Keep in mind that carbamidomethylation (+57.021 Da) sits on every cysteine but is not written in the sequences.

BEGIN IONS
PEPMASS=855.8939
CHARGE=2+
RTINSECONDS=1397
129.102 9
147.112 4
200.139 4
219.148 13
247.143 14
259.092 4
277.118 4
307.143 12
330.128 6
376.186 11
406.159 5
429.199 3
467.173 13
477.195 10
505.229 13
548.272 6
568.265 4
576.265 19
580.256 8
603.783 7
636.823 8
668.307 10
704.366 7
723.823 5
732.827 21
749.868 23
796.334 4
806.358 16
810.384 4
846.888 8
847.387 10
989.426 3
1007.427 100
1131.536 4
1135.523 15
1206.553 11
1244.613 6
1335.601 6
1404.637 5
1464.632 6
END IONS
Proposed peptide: VFEEAKPNSELCCK
P(correct): 99%
Runners-up: nothing close
Mass error: -1.2 ppm
Cleavages seen: 11 of 13
Residues the ladder does not order: P7-N8, S9-E10
Labelled peaks: {"147.112": "y1", "307.143": "y2", "467.173": "y3", "580.256": "y4", "796.334": "y6", "1007.427": "y8", "1135.523": "y9", "568.265": "y9 2+", "1206.553": "y10", "603.783": "y10 2+", "1335.601": "y11", "668.307": "y11 2+", "1464.632": "y12", "732.827": "y12 2+", "806.358": "y13 2+", "247.143": "b2", "376.186": "b3", "505.229": "b4", "576.265": "b5", "704.366": "b6", "1131.536": "b10", "1244.613": "b11", "1404.637": "b12", "129.102": "y1-H2O", "989.426": "y8-H2O", "723.823": "y12-H2O 2+", "219.148": "a2", "548.272": "a5", "846.888": "parent-H2O 2+", "847.387": "parent-NH3 2+", "200.139": "int AK", "259.092": "int EE", "277.118": "int FE", "330.128": "int EEA", "406.159": "int FEE", "477.195": "int FEEA"}

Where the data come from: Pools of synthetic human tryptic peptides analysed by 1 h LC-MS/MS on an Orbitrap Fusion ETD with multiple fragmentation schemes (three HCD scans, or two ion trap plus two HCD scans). Fragment ions were generated by HCD. Source: synthetic peptides.